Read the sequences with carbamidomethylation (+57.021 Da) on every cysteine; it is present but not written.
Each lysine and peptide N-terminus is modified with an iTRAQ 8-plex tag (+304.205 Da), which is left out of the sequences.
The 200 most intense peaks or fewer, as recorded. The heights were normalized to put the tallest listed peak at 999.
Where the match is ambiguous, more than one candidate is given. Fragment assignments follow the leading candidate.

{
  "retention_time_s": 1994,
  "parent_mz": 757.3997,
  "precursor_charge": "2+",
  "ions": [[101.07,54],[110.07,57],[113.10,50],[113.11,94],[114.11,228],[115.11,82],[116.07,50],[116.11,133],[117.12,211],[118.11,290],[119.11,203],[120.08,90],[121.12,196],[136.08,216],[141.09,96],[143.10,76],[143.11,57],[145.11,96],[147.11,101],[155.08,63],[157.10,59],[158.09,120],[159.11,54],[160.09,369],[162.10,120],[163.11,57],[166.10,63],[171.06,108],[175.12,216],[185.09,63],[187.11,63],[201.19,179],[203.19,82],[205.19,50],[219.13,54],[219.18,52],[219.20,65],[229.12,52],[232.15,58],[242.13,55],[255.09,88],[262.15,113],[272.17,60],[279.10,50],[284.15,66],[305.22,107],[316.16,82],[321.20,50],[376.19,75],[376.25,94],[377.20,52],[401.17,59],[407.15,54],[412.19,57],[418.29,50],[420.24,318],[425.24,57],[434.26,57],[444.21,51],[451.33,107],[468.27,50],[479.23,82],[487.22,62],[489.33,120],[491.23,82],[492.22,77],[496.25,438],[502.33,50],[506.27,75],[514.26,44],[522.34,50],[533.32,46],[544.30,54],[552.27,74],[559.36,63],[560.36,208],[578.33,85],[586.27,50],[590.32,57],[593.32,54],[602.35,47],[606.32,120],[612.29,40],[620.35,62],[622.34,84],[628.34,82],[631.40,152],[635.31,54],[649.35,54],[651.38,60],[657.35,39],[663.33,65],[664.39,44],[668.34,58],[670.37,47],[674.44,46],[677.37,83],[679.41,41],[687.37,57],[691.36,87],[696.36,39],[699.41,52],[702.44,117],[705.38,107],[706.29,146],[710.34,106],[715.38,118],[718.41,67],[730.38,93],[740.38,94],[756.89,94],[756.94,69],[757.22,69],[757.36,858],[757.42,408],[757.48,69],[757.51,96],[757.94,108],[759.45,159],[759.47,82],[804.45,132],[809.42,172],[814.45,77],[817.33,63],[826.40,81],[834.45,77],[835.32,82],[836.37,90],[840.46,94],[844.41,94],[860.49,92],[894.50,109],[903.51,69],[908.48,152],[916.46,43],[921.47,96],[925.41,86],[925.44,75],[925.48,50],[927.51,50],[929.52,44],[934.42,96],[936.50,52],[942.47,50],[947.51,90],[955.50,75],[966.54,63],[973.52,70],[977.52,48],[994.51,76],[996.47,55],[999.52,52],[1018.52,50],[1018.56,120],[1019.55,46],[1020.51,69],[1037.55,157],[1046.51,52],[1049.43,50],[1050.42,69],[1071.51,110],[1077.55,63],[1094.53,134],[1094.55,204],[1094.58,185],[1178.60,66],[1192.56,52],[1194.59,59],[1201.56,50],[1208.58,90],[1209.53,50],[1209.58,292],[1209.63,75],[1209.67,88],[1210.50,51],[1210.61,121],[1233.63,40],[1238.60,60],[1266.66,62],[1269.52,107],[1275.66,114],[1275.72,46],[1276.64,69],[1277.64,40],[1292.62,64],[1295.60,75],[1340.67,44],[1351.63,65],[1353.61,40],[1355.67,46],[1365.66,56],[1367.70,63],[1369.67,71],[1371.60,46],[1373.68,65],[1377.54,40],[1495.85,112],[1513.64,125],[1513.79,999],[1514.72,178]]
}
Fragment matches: 175.12 is y1, 496.25 is y4, 710.34 is y6, 809.42 is y7, 908.48 is y8, 1094.55 is y9, 420.24 is b1, 606.32 is b2, 705.38 is b3, 804.45 is b4, 903.51 is b5, 1018.56 is b6, 158.09 is y1-NH3, 316.16 is y3-NH3, 479.23 is y4-NH3, 1077.55 is y9-NH3, 687.37 is b3-H2O, 578.33 is a2, 1513.79 is parent, 136.08 is immonium Y, 113.10 is reporter, 113.11 is reporter, 114.11 is reporter, 115.11 is reporter, 116.11 is reporter, 117.12 is reporter, 118.11 is reporter, 119.11 is reporter, 121.12 is reporter
Candidates:
#1 DWVVVDYGTR (near certain, 99%)
Calculated monoisotopic mass: 1512.7879 Da
Error: -2.0 ppm
Explained intensity: 27%
Bonds covered: 7 of 9
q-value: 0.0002
Protein: Alpha-mannosidase 2 (Man2a1, P27046)
Location: 577-586
Organism: Mus musculus
Residues whose order the peaks leave open: Y7-T9
Further peaks fit a co-eluting peptide: GSGSQSSVPSVDQFTGVGIR/3 at m/z 757.06, with 593.32 is b4, 602.35 is y6, 994.51 is b8, 1178.60 is y11, 1275.66 is y12

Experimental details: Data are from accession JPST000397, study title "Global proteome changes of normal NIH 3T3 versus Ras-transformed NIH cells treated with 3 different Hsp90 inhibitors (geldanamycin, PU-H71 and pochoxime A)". Organism(s): Mus musculus. Sample details: material: cultured fibroblast cells; time: 24 h treatment; medium: DMEM with 10% fetal bovine serum; mixed in run: normal NIH-3T3 and Ras-transformed NIH-3T3 cells treated with vehicle (DMSO), geldanamycin, PU-H71 or pochoxime A. Digestion: trypsin. The mass spectrometer used for acquisition was TripleTOF 5600.